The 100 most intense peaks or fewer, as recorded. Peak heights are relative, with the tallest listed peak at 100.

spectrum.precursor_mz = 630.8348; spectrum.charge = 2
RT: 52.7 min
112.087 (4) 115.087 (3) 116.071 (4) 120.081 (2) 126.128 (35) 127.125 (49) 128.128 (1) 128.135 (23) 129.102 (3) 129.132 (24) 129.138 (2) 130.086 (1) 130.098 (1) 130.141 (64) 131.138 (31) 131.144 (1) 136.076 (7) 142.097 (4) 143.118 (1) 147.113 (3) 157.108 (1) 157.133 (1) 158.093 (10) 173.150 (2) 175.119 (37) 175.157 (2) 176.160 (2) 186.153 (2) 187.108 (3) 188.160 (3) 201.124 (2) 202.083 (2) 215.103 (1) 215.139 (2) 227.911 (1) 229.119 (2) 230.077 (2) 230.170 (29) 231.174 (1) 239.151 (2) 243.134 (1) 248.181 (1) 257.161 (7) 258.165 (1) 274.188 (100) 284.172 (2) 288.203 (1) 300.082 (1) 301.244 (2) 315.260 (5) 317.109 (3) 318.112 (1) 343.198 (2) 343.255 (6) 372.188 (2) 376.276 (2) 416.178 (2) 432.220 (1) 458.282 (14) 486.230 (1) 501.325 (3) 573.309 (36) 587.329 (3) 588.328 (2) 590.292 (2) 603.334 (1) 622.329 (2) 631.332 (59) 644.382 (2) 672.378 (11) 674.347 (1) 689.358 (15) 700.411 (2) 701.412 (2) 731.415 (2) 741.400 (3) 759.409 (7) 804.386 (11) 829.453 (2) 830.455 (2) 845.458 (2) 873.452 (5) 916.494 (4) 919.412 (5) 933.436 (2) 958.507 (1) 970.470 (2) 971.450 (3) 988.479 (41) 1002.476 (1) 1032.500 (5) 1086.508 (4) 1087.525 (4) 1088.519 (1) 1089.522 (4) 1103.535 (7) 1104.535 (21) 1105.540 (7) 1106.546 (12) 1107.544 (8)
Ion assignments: y1+ 175.119; y3+ 432.220; y5+ 674.347; b2+ 458.282; b3+ 587.329; b4+ 700.411; b5+ 829.453; y1-H2O+ 157.108; y1-NH3+ 158.093; a1+ 301.244; parent-NH3++ 622.329; Imm-R-NH3 112.087; intact tag 230.170; reporter ion 126.128; reporter ion 127.125; reporter ion 128.128; reporter ion 128.135; reporter ion 129.132; reporter ion 129.138; reporter ion 130.141; reporter ion 131.138; reporter ion 131.144; intact tag isotope 231.174; b3+ isotope 588.328
Top hit: [TMT6plex]-VEELEQER
ID confidence: 90%
Modified residues: a TMT 6/10/11-plex tag on the N-terminus
Monoisotopic mass: 1259.6560 Da
Bonds covered: 5 of 7
Protein: MORC family CW-type zinc finger protein 4 (MORC4, Q8TE76)
Organism: Homo sapiens
Neutral mass: 1259.655 Da
Residues whose order the peaks leave open: V1-E2, Q6-E7

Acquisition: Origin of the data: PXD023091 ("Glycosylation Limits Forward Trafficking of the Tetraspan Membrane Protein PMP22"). Sampled organism(s): Homo sapiens. Conditions of this sample: strain: HEK293; material: cell lysate; treatment: anti-myc co-immunoprecipitation (PMP22 bait); extract: anti-myc immunoprecipitate; method: TMT 6-plex, MudPIT LC-MS/MS. The protein sample was treated with trypsin for digestion. Precursor fragmentation: HCD.